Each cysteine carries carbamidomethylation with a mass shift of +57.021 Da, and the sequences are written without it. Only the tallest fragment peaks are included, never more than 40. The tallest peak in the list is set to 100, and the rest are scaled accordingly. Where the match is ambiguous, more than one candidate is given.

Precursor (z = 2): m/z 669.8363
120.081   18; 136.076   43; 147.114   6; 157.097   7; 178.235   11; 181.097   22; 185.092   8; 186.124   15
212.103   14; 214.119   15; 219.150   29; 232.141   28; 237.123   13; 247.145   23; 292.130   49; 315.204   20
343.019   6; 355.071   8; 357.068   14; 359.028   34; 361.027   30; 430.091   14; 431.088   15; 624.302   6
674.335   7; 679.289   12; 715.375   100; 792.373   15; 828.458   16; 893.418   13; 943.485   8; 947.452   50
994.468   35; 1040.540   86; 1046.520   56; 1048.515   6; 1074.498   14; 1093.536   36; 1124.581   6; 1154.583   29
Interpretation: SPNPDIPALSDGR
Estimated confidence: 0.99
Modifications: none; Chemical formula: C56H91N17O21; Error: +0.4 ppm; Matched intensity: 31%; Protein: Fatty acid synthase (LOC113498344, A0A7E5W0P0); Protein positions: 373-385; Protein's organism: Trichoplusia ni; Precursor neutral mass: 1337.658 Da
Ion assignments: 157.097 -> a2, 185.092 -> b2, 232.141 -> y2, 624.302 -> b6, 715.375 -> y7, 828.458 -> y8, 943.485 -> y9, 1040.540 -> y10, 1154.583 -> y11

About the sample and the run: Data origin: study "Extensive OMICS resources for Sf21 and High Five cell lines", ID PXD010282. Species listed for the study: Spodoptera frugiperda and Trichoplusia ni. Sample details: strain: High Five; material: cells; extract: tryptic peptides, high pH reversed-phase prefractionated; method: MaxQuant Andromeda peak list, HCD FTMS. Enzyme used for proteolysis: trypsin. Where isotope peaks gave a fragment's charge, it was converted to its singly charged m/z.